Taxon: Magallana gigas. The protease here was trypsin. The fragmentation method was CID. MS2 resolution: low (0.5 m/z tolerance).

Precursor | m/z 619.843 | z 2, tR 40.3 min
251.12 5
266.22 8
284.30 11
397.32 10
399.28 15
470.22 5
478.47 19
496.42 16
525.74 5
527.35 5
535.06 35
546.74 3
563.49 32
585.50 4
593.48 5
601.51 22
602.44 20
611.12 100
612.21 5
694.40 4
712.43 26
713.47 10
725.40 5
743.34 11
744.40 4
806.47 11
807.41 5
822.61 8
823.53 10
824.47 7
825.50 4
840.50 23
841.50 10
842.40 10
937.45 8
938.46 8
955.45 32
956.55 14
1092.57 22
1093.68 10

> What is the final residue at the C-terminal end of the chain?
That is lysine (K).

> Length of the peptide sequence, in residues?
It contains 11 residues.

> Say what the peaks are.
397.32 y3 +IHK
496.42 y4 +V
712.43 y6 +TD
840.50 y7 +Q
955.45 y8 +D
535.06 y9²⁺ +L
563.49 y10²⁺ +G
399.28 b4
527.35 b5 +Q
743.34 b7 +TD
1092.57 b10 +VIH
593.48 y5-H2O
694.40 y6-H2O
822.61 y7-H2O
823.53 y7-NH3
725.40 b7-H2O
266.22 b3-H2O or y2-H2O
284.30 b3 or y2
478.47 y8²⁺ or y4-H2O
937.45 b9-H2O or y8-H2O
611.12 prec-H2O²⁺
713.47 y6 M+1
744.40 b7 M+1
841.50 y7 M+1
956.55 y8 M+1
1093.68 b10 M+1

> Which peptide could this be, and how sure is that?
LGLDQTDVIHK
Assignment confidence: 0.99

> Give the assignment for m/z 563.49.
m/z 563.49 represents y10²⁺, namely the last 10 residues (GLDQTDVIHK), charge 2+.

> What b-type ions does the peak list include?
b4, b5, b7 and b10.

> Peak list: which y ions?
y3, y4, y6, y7, y8, y9 and y10.